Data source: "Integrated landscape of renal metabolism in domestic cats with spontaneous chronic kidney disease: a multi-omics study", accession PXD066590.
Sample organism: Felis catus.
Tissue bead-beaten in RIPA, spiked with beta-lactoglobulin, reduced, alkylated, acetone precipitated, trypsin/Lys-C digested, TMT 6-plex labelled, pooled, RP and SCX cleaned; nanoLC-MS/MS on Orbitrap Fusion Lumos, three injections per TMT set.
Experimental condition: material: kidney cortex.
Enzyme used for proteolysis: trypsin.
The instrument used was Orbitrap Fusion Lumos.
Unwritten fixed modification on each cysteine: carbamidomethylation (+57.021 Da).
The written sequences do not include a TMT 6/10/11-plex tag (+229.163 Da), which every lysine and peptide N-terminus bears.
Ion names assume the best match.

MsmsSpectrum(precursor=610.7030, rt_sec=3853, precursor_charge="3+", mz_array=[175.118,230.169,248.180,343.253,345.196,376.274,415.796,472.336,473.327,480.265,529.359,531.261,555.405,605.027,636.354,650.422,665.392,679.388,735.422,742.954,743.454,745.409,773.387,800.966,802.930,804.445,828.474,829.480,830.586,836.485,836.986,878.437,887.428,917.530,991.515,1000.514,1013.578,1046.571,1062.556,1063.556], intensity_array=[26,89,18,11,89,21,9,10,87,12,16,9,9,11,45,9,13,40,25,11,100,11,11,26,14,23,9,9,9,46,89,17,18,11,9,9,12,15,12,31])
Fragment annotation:
- 376.274: y1
- 473.327: y2
- 830.586: y3
- 415.796: y3^2+
- 472.336: y4^2+
- 529.359: y5^2+
- 650.422: y7^2+
- 743.454: y9^2+
- 345.196: b1
- 531.261: b3
- 773.387: b5
- 887.428: b6
- 1000.514: b7
- 679.388: b8^2+
- 605.027: parent-17^3+
- 230.169: cleaved tag
Ranking:
1. N(deam)GELENIKPK	confident
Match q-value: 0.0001; Protein match: Platelet-activating factor acetylhydrolase IB subunit alpha2 (PAFAH1B2, A0ABI8AD62); Protein positions: 103-112; Taxon: Felis catus; Order not fixed by the main ion series: G2-E3, L4-E5